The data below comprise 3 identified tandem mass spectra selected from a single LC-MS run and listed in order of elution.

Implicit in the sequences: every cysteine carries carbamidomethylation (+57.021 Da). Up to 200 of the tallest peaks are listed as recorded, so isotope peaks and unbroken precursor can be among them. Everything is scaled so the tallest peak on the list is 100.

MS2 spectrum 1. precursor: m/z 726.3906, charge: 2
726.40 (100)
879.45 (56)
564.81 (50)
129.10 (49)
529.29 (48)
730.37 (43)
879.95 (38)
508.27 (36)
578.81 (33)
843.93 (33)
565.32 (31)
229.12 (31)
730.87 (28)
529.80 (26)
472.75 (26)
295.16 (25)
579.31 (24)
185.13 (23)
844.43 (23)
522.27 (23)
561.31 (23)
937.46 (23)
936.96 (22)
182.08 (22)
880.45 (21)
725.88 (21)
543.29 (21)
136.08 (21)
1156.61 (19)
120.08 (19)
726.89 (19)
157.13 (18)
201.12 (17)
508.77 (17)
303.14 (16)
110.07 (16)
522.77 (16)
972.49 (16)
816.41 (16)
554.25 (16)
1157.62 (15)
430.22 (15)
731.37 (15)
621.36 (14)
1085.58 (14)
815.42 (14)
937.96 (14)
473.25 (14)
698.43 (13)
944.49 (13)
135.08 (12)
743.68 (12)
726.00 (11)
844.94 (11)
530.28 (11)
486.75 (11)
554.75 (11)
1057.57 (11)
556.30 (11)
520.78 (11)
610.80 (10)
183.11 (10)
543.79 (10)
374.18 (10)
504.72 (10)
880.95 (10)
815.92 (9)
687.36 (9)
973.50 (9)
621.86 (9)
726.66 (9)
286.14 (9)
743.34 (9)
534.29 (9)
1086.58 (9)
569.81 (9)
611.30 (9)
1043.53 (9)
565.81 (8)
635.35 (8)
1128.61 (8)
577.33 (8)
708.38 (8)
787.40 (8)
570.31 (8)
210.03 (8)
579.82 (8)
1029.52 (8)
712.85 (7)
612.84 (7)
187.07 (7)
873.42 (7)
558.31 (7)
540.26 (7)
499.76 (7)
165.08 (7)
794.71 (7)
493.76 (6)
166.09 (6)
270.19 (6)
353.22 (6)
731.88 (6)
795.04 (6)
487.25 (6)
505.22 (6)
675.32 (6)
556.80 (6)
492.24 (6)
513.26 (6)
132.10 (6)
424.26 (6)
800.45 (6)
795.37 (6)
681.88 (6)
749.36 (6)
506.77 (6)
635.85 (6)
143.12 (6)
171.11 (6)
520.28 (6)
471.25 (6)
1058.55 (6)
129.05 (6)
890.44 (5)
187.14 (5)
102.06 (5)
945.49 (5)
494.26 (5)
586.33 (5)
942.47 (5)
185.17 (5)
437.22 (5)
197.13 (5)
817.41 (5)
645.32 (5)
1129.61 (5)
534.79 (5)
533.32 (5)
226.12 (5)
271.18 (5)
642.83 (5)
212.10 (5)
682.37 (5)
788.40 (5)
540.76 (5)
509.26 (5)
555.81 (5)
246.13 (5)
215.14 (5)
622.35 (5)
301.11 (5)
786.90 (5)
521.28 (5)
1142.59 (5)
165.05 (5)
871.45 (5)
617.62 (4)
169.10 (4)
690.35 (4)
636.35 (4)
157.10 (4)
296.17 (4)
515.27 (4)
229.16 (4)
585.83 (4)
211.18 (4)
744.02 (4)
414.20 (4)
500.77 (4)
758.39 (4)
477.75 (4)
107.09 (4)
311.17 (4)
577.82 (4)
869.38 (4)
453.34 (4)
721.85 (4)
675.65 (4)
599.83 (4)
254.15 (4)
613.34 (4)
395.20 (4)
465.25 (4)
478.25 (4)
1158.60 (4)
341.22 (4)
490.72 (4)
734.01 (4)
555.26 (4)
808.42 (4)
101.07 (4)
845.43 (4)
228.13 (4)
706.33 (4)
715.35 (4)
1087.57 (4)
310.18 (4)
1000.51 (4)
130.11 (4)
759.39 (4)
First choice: RICKEEGVLALY with an M+1 precursor
Estimated probability: 99%
Peak assignments: 578.81 [b10^2+], 295.16 [y2], 579.31 [b10^2+ iso1], 182.08 [y1], 543.29 [b9^2+], 136.08 [imm(Y)], 1156.61 [b10], 972.49 [b8], 816.41 [b6], 1157.62 [b10 iso1], 430.22 [b3], 1085.58 [b9], 486.75 [b8^2+], 543.79 [b9^2+ iso1], 687.36 [b5], 973.50 [b8 iso1], 286.14 [EGV internal], 534.29 [b9-H2O^2+], 1086.58 [b9 iso1], 569.81 [b10-H2O^2+], 635.35 [b11^2+], 1128.61 [a10], 570.31 [b10-H2O^2+ iso1], 579.82 [b10^2+ iso2], 873.42 [b7], 558.31 [b4], 270.19 [b2], 487.25 [b8^2+ iso1], 635.85 [b11^2+ iso1], 102.06 [imm(E)], 437.22 [b7^2+], 817.41 [b6 iso1], 1129.61 [a10 iso1], 534.79 [b9-H2O^2+ iso1], 636.35 [b11^2+ iso2], 296.17 [y2 iso1], 477.75 [b8-H2O^2+], 478.25 [b8-H2O^2+ iso1], 341.22 [GVLA internal], 845.43 [a7]

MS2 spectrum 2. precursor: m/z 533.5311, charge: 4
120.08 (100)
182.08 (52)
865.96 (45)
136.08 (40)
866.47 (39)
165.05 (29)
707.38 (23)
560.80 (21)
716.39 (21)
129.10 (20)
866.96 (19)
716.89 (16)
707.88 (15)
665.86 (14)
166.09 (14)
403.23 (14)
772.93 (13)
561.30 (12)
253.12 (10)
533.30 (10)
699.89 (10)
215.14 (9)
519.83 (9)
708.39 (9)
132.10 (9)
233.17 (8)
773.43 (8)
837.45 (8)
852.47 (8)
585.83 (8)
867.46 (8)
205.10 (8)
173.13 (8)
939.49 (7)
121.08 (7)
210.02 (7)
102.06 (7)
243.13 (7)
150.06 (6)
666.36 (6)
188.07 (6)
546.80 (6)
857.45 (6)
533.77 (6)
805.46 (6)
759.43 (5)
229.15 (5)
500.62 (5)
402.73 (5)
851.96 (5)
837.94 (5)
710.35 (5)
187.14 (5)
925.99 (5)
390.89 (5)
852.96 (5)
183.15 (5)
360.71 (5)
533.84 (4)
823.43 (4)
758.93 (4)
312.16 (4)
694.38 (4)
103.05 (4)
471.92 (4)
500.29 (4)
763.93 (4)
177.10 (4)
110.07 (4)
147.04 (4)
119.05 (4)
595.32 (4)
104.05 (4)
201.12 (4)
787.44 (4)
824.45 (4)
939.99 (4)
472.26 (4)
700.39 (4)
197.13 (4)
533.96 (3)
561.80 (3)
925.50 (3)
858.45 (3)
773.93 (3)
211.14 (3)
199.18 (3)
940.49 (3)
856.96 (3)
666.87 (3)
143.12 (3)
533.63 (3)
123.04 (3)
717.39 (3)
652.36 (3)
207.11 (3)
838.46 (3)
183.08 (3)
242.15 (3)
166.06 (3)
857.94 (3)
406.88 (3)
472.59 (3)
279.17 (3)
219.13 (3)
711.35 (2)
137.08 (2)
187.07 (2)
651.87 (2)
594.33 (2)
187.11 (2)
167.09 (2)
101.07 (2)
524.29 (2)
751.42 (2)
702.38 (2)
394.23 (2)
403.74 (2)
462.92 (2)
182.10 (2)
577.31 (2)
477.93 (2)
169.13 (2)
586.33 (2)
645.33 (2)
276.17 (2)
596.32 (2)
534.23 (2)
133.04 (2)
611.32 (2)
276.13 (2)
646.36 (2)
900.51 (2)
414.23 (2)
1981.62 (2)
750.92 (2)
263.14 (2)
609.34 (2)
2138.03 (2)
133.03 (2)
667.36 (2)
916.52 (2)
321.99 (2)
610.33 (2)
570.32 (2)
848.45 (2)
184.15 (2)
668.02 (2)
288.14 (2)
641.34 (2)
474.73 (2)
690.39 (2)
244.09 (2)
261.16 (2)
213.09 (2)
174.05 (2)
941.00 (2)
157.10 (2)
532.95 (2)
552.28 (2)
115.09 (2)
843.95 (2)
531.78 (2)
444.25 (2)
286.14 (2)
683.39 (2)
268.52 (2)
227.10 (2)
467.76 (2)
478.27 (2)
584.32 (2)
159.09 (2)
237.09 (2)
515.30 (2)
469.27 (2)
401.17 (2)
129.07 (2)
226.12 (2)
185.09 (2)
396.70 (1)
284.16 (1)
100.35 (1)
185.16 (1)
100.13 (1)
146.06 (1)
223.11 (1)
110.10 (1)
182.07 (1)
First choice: KVARDRSSGYPLTIEGFAY with an M+1 precursor
Estimated probability: 99%
Peak assignments: 120.08 [imm(F)], 182.08 [y1], 865.96 [b16^2+], 136.08 [imm(Y)], 866.47 [b16^2+ iso1], 707.38 [b13-H2O^2+], 560.80 [b10^2+], 716.39 [b13^2+], 866.96 [b16^2+ iso2], 716.89 [b13^2+ iso1], 707.88 [b13-H2O^2+ iso1], 665.86 [b12^2+], 772.93 [b14^2+], 561.30 [b10^2+ iso1], 253.12 [y2], 215.14 [LT internal], 708.39 [b13-H2O^2+ iso2], 773.43 [b14^2+ iso1], 837.45 [b15^2+], 867.46 [b16^2+ iso3], 205.10 [GF internal], 939.49 [b17^2+], 121.08 [imm(F) iso1], 102.06 [imm(E)], 243.13 [IE internal], 666.36 [b12^2+ iso1], 857.45 [b16-NH3^2+], 187.14 [LT-CO internal], 763.93 [b14-H2O^2+], 177.10 [GF-CO internal], 939.99 [b17^2+ iso1], 197.13 [LT-H2O internal], 561.80 [b10^2+ iso2], 773.93 [b14^2+ iso2], 211.14 [b2-NH3], 940.49 [b17^2+ iso2], 856.96 [b16-H2O^2+], 666.87 [b12^2+ iso2], 717.39 [b13^2+ iso2], 183.08 [y1 iso1], 137.08 [imm(Y) iso1], 187.07 [EG internal], 477.93 [b13^3+], 276.13 [GFA internal], 900.51 [b8], 941.00 [b17^2+ iso3], 552.28 [b10-NH3^2+], 444.25 [b12^3+]

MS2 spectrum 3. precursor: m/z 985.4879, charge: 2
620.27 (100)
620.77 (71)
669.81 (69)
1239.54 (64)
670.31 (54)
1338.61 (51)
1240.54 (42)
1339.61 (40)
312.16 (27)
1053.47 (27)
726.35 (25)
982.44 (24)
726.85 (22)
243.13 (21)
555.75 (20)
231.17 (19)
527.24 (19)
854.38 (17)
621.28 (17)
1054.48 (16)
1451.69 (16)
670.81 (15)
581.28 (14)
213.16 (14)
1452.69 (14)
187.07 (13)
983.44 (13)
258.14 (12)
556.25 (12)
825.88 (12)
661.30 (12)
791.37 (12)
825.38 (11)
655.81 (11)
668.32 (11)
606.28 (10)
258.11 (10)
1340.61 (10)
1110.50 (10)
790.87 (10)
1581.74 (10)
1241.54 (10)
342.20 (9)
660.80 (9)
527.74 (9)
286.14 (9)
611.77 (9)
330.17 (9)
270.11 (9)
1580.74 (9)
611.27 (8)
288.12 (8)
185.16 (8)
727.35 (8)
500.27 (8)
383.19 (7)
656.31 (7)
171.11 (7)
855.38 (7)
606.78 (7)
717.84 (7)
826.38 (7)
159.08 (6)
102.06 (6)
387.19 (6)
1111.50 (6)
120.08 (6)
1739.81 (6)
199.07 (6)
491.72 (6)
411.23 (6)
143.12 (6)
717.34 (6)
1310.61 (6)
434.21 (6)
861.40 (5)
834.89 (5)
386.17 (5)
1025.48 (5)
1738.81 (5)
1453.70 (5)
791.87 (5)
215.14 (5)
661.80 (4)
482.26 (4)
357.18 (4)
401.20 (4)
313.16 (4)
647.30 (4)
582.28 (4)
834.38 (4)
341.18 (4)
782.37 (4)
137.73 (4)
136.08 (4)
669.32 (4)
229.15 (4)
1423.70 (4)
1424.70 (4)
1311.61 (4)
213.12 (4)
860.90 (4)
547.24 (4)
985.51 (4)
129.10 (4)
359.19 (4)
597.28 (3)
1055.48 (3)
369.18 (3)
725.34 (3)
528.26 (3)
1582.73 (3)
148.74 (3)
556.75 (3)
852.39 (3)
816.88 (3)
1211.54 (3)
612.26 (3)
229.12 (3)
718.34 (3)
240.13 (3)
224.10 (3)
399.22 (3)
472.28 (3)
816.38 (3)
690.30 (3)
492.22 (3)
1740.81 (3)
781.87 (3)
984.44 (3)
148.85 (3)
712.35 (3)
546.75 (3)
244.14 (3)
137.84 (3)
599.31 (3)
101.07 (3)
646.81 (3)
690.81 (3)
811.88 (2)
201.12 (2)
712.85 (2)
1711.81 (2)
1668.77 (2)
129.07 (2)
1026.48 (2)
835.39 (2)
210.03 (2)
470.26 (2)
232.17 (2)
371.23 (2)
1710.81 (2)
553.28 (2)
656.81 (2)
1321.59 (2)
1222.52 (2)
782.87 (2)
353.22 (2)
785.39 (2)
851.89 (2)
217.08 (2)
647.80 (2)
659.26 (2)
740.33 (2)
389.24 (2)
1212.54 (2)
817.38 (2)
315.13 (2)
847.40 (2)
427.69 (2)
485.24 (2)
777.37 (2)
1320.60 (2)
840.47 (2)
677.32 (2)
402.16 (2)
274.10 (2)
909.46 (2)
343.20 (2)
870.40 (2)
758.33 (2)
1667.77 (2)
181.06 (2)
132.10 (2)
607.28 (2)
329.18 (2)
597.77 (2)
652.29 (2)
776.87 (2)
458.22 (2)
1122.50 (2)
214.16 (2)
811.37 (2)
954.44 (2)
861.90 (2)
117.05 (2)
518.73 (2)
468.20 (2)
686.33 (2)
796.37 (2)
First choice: RGGYFSGEQAGEVLESAVL with an M+1 precursor
Estimated probability: 99%
Peak assignments: 620.27 [b12^2+], 620.77 [b12^2+ iso1], 669.81 [b13^2+], 1239.54 [b12], 670.31 [b13^2+ iso1], 1338.61 [b13], 1240.54 [b12 iso1], 1339.61 [b13 iso1], 312.16 [LES-H2O internal], 1053.47 [b10], 726.35 [b14^2+], 982.44 [b9], 726.85 [b14^2+ iso1], 243.13 [LE internal], 555.75 [b11^2+], 231.17 [y2], 527.24 [b10^2+], 854.38 [b8], 621.28 [b12^2+ iso2], 1054.48 [b10 iso1], 1451.69 [b14], 670.81 [b13^2+ iso2], 581.28 [b5], 213.16 [y2-H2O], 1452.69 [b14 iso1], 187.07 [GE internal], 983.44 [b9 iso1], 258.14 [SAV internal], 556.25 [b11^2+ iso1], 825.88 [b16-H2O^2+ iso1], 661.30 [b13-H2O^2+ iso1], 791.37 [b15^2+ iso1], 825.38 [b16-H2O^2+], 668.32 [b6], 258.11 [EQ internal], 1340.61 [b13 iso2], 1110.50 [b11], 790.87 [b15^2+], 1581.74 [b15 iso1], 1241.54 [b12 iso2], 342.20 [EVL internal], 660.80 [b13-H2O^2+], 527.74 [b10^2+ iso1], 286.14 [GEV internal], 611.77 [b12-H2O^2+ iso1], 330.17 [LES internal], 270.11 [ESA-H2O internal], 1580.74 [b15], 611.27 [b12-H2O^2+], 288.12 [ESA internal], 727.35 [b14^2+ iso2], 500.27 [y5-H2O], 171.11 [AV internal], 855.38 [b8 iso1], 717.84 [b14-NH3^2+], 826.38 [a8], 159.08 [SA internal], 102.06 [imm(E)], 387.19 [ESAV internal], 1111.50 [b11 iso1], 120.08 [imm(F)], 1739.81 [b17 iso1], 199.07 [ES-H2O internal], 491.72 [b9^2+], 143.12 [AV-CO internal], 717.34 [b14-H2O^2+], 1310.61 [a13], 434.21 [b4], 861.40 [b17-NH3^2+], 834.89 [b16^2+ iso1], 386.17 [GEQA internal], 1025.48 [a10], 1738.81 [b17], 1453.70 [b14 iso2], 791.87 [b15^2+ iso2], 215.14 [LE-CO internal], 661.80 [b13-H2O^2+ iso2], 357.18 [AGEV internal], 401.20 [LESA internal], 313.16 [LES-H2O internal iso1], 582.28 [b5 iso1], 834.38 [b16^2+], 782.37 [b15-H2O^2+ iso1], 136.08 [imm(Y)], 669.32 [b6 iso1], 1423.70 [a14], 1424.70 [a14 iso1], 1311.61 [a13 iso1], 860.90 [b17-H2O^2+], 547.24 [b11-NH3^2+], 1055.48 [b10 iso2], 725.34 [b7], 1582.73 [b15 iso2], 556.75 [b11^2+ iso2], 1211.54 [a12], 612.26 [b12-H2O^2+ iso2], 229.12 [EV internal], 718.34 [b14-NH3^2+ iso1], 240.13 [SAV-H2O internal], 399.22 [GEVL internal], 492.22 [b9^2+ iso1], 1740.81 [b17 iso2], 781.87 [b15-H2O^2+], 984.44 [b9 iso2], 546.75 [b11-H2O^2+], 244.14 [LE internal iso1], 101.07 [imm(Q)], 201.12 [EV-CO internal], 1711.81 [a17 iso1], 1668.77 [b16 iso1], 129.07 [AG internal], 1026.48 [a10 iso1], 835.39 [b16^2+ iso2], 232.17 [y2 iso1], 371.23 [y4-H2O], 1710.81 [a17], 1222.52 [b12-NH3], 782.87 [b15-H2O^2+ iso2], 217.08 [ES internal], 389.24 [y4], 1212.54 [a12 iso1], 315.13 [GEQ internal], 1320.60 [b13-H2O], 402.16 [SGEQ internal], 343.20 [EVL internal iso1], 1667.77 [b16], 132.10 [y1], 214.16 [y2-H2O iso1], 954.44 [a9], 861.90 [b17-NH3^2+ iso1]

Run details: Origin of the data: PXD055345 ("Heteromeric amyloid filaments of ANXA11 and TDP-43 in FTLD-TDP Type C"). Source organism: Homo sapiens. Conditions of this sample: material: prefrontal cortex, sarkosyl-insoluble filament extract; clinical group: FTLD-TDP type C; extract: sarkosyl-insoluble, chymotrypsin digest; fraction: 3. The peptides result from digestion with chymotrypsin. Note that the data were acquired on Q Exactive Plus with HCD fragmentation.